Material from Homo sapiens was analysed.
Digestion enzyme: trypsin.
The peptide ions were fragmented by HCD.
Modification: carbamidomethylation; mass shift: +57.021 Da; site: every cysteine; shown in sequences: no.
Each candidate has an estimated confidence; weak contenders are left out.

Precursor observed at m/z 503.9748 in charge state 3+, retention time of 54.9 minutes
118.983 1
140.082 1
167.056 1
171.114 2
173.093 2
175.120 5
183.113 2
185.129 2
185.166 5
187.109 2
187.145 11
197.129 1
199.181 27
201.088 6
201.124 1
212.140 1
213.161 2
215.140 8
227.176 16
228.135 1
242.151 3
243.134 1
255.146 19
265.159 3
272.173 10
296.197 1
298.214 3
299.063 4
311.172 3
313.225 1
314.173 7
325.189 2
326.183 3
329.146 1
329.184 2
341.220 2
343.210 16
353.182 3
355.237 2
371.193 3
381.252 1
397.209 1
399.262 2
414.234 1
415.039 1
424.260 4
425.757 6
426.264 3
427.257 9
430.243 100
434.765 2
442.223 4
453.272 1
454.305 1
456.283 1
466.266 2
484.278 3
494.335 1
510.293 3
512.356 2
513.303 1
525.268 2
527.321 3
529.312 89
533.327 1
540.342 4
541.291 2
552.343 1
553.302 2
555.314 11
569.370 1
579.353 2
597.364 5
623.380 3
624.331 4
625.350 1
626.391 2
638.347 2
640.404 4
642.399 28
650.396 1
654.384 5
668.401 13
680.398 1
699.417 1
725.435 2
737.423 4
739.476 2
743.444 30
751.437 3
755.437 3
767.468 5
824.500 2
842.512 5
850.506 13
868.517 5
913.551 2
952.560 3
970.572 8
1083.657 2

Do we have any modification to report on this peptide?
Negative.

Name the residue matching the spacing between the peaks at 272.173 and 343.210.
Observed difference: 71.037. Matching residue: alanine (A). Residue mass: 71.037.

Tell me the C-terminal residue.
Arginine (R)

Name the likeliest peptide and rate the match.
LLAEIGAVTLVSAPR (prob. 99%)

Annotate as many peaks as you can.
171.114 -> int(IG); 173.093 -> int(AE-CO); 175.120 -> y(1); 183.113 -> int(VT-H2O); 185.129 -> int(LA); 185.166 -> int(LV-CO); 187.109 -> int(VS); 187.145 -> int(TL-CO); 197.129 -> int(TL-H2O); 199.181 -> a(2); 201.088 -> int(AE); 201.124 -> int(VT); 213.161 -> int(LV); 215.140 -> int(TL); 227.176 -> b(2); 228.135 -> int(GAV); 242.151 -> int(IGA); 243.134 -> int(EI); 255.146 -> y(2)-NH3; 265.159 -> y(5)²⁺; 272.173 -> y(2); 298.214 -> b(3); 314.173 -> int(LAE); 326.183 -> y(3)-NH3; 329.184 -> int(GAVT); 341.220 -> int(IGAV); 343.210 -> y(3); 371.193 -> int(AEIG); 399.262 -> a(4); 427.257 -> b(4); 430.243 -> y(4); 529.312 -> y(5); 533.327 -> y(11)-H2O²⁺; 540.342 -> b(5); 569.370 -> a(6); 579.353 -> b(6)-H2O; 597.364 -> b(6); 640.404 -> a(7); 642.399 -> y(6); 650.396 -> b(7)-H2O; 668.401 -> b(7); 725.435 -> y(7)-H2O; 739.476 -> a(8); 743.444 -> y(7); 767.468 -> b(8); 824.500 -> y(8)-H2O; 842.512 -> y(8); 850.506 -> b(9)-H2O; 868.517 -> b(9); 913.551 -> y(9); 952.560 -> y(10)-H2O; 970.572 -> y(10); 1083.657 -> y(11)

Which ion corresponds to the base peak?
m/z 430.243 = y(4); the last 4 residues (SAPR), charge 1+.

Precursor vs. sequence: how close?
m/z calculated: 503.9715. Resulting error: +6.6 ppm.